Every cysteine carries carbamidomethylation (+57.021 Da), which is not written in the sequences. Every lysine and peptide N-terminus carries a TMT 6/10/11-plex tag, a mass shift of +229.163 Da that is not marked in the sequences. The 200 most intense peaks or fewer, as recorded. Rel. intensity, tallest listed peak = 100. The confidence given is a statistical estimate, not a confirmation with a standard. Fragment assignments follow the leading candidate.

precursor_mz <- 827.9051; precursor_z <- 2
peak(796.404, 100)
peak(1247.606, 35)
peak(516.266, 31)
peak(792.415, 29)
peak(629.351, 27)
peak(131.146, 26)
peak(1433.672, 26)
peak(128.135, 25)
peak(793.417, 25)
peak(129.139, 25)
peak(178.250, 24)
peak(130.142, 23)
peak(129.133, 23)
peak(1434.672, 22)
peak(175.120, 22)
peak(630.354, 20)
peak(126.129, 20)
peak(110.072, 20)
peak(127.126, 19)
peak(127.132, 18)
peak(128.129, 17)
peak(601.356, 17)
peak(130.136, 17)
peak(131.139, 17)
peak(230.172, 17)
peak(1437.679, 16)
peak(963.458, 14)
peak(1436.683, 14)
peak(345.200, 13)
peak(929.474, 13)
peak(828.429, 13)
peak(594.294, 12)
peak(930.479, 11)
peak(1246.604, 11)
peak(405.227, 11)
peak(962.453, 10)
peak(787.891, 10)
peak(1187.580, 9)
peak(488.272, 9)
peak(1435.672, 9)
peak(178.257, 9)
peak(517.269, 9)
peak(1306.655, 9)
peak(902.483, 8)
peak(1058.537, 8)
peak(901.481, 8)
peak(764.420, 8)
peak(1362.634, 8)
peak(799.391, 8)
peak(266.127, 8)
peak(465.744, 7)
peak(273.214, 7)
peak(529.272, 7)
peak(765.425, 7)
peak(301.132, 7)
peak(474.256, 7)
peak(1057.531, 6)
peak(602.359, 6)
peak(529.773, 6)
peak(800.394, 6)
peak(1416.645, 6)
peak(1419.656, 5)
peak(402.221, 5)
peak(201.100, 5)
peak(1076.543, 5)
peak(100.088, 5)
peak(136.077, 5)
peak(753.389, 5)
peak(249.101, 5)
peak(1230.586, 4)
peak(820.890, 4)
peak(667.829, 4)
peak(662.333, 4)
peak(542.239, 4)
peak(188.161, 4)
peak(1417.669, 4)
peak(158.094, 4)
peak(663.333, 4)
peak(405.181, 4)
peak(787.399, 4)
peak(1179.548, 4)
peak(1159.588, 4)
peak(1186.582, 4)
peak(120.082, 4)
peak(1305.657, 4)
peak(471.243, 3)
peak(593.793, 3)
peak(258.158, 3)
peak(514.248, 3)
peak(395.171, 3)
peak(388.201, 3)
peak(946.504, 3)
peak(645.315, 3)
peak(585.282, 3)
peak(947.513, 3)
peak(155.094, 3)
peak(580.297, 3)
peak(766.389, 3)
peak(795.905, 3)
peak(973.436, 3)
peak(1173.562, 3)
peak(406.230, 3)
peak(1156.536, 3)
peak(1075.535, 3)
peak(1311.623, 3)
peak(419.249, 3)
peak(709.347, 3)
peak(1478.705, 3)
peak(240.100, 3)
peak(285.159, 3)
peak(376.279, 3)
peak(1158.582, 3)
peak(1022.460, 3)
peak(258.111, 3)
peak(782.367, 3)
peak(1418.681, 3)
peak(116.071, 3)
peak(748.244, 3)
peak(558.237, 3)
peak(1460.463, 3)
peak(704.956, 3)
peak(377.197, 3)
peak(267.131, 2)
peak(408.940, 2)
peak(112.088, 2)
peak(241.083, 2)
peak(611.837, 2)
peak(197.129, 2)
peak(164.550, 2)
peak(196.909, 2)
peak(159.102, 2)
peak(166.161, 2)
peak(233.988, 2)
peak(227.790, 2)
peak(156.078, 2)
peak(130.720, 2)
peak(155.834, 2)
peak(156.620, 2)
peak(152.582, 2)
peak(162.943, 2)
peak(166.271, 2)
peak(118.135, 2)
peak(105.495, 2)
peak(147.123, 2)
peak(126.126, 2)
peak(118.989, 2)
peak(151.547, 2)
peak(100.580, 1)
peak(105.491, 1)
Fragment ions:
ion	m/z
H immonium	110.072
R-NH3 immonium	112.088
F immonium	120.082
tag reporter	126.126
tag reporter	126.129
tag reporter	127.126
tag reporter	127.132
tag reporter	128.129
tag reporter	128.135
tag reporter	129.133
tag reporter	129.139
tag reporter	130.136
tag reporter	130.142
tag reporter	131.139
tag reporter	131.146
Y immonium	136.077
y1-NH3	158.094
y1	175.120
intact tag	230.172
y2-CH4SO	258.158
GNI internal	285.159
b1	345.200
HQE internal	395.171
b2	402.221
QEF internal	405.181
y3-CH4SO	405.227
y3-CH4SO M+1	406.230
a3	488.272
b3	516.266
b3 M+1	517.269
b7^2	529.272
b7^2 M+1	529.773
HQEF internal	542.239
YHQE internal	558.237
b8-NH3^2	585.282
b8^2	593.793
a4	601.356
a4 M+1	602.359
b4	629.351
b4 M+1	630.354
y5-CH4SO	662.333
a5	764.420
a5 M+1	765.425
b5	792.415
b5 M+1	793.417
p-CH4SO^2	795.905
y6-CH4SO	799.391
y6-CH4SO M+1	800.394
a6	901.481
a6 M+1	902.483
b6	929.474
b6 M+1	930.479
y7-CH4SO	962.453
b7	1057.531
b7 M+1	1058.537
y8-CH4SO	1075.535
a8	1158.582
a8 M+1	1159.588
b8	1186.582
y10-CH4SO	1246.604
ID: DGNIYHQEFM[+15.9949]R (99%)
Mods: oxidation on M10
Chemical formula: C69[13C]4H108N19[15N]O22S
Calculated mass: 1653.7772 Da
Precursor error: +11.1 ppm
Intensity explained: 55%
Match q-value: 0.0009
Source protein: DNA gyrase subunit B (gyrB, B8FXX0)
Location: 147-157
Species: Desulfitobacterium hafniense
Observed mass: 1653.796 Da
Residues whose order the peaks leave open: F9-M10

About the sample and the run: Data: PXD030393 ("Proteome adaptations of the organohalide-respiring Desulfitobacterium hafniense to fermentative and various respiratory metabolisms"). The sample is from Desulfitobacterium hafniense DCB-2. Sample details: strain: DCB-2; material: cells; extract: OFF-Gel peptide fraction; fraction: 05. The peptides come from proteins digested with trypsin. Instrument: Orbitrap Fusion Lumos; fragmentation: HCD.